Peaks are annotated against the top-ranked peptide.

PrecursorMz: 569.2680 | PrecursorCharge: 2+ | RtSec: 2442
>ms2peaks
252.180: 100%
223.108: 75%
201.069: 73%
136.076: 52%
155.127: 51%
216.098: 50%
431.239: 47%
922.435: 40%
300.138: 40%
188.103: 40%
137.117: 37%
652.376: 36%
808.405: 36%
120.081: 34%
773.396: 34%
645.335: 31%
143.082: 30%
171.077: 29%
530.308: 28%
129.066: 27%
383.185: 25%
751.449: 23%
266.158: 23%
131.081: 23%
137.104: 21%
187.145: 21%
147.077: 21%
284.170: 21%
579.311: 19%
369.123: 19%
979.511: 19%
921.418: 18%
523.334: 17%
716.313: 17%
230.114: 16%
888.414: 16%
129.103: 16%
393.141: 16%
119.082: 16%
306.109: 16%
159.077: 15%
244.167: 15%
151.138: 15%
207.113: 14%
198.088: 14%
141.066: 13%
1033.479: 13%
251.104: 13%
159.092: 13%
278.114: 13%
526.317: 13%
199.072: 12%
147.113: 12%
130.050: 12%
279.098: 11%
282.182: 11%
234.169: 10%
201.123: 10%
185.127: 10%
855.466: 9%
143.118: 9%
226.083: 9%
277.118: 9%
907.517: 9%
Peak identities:
ion	m/z
y1 +K(+8)	155.127
y2 +E	284.170
y3 +F	431.239
y4 +V	530.308
y5 +D	645.335
y6 +Y	808.405
y7 +N	922.435
b2 +NT	216.098
y1-H2O	137.117
y2-H2O	266.158
b2-H2O	198.088
b2-NH3	199.072
a2	188.103
int. NYD	393.141
immonium F	120.081
immonium Y	136.076
Peptide: NTNYDVFEK(+8) (99%)
PTMs: a heavy SILAC label on K9 | Molecular formula: C44[13C]6H72N10[15N]2O18 | Calculated monoisotopic mass: 1136.5230 Da | Precursor error: -1.3 ppm | Share of listed intensity explained: 34% | Species: Homo sapiens | Neutral mass: 1136.521 Da | Order not fixed by the main ion series: N1-T2

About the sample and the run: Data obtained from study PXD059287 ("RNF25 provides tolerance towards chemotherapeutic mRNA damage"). The material is from Homo sapiens. The study asks how cells tolerate RNA damage caused by the chemotherapeutic nucleoside analogue azacytidine, and identifies RNF25 as a resistance factor and GCN1/GCN2 as mediators of the integrated stress response. Triple-SILAC-labelled HAP1 cells of different genotypes (control AAVS, RNF25, GCN1 or GCN2 knockout) were treated with cytidine or azacytidine for 4 hours. Labels were pooled, and ubiquitylome (diGly) and phosphoproteome enrichments were analysed. SILAC HAP1 lysates (RIPA, 500 mM NaCl, sonication) pooled 1:1:1, acetone precipitated, trypsin digested; diGly antibody or TiO2 enrichment, SCX fractionation, StageTips; nanoLC C18 55 cm, DDA top15 HCD on Orbitrap. Experimental condition: strain: HAP1; material: cells; dose: 5 µM; time: 4 hours; extract: diGly (ubiquitin remnant) peptide enrichment. Proteins were digested with trypsin. Precursors were fragmented using HCD; instrument: Q Exactive Plus.